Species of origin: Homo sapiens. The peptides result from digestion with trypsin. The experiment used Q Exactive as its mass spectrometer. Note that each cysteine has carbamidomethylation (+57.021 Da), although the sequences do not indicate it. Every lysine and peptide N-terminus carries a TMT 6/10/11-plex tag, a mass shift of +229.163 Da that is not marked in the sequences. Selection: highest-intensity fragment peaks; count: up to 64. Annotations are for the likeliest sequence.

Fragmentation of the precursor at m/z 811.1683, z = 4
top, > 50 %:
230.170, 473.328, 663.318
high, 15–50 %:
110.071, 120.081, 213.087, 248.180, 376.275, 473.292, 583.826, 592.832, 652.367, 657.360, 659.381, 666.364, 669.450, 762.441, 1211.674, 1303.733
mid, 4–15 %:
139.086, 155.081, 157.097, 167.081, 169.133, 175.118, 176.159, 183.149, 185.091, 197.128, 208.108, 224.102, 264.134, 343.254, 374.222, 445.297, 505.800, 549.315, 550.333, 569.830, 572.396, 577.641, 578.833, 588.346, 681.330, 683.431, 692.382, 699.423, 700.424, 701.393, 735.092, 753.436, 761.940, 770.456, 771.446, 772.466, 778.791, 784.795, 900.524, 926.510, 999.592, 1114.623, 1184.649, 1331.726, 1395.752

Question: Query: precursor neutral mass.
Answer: Neutral mass: 3240.644 Da; formula: (m/z − 1.00728) × 4.

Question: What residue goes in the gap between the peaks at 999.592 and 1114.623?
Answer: Spacing 115.031 -> aspartate (D), residue mass 115.027.

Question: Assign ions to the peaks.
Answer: 175.118 y_1 +R | 588.346 y_5 | 659.381 y_6 +A | 772.466 y_7 +L | 900.524 y_8 +Q | 999.592 y_9 +V | 1114.623 y_10 +D | 1211.674 y_11 +P | 1395.752 y_13 +PS | 343.254 b_1 +L | 505.800 b_7++ | 549.315 b_8++ +S | 1184.649 b_9 +S | 592.832 b_9++ | 1331.726 b_10 +F | 666.364 b_10++ | 583.826 b_9-H2O++ | 657.360 b_10-H2O++ | 1303.733 a_10 | 120.081 immonium F | 230.170 whole tag

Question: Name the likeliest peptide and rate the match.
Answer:
1) LRPQSAQSSFPPS(+79.97)PGPSPDVQLATLAQR	0.85
2) LRPQSAQSSFPPSPGPS(+79.97)PDVQLATLAQR	0.10
The peaks do not settle the modification site.

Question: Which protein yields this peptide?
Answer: Lipid droplet-regulating VLDL assembly factor AUP1 (AUP1, Q9Y679), residues 276 to 303.

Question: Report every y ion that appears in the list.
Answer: y1, y5, y6, y7, y8, y9, y10, y11 and y13.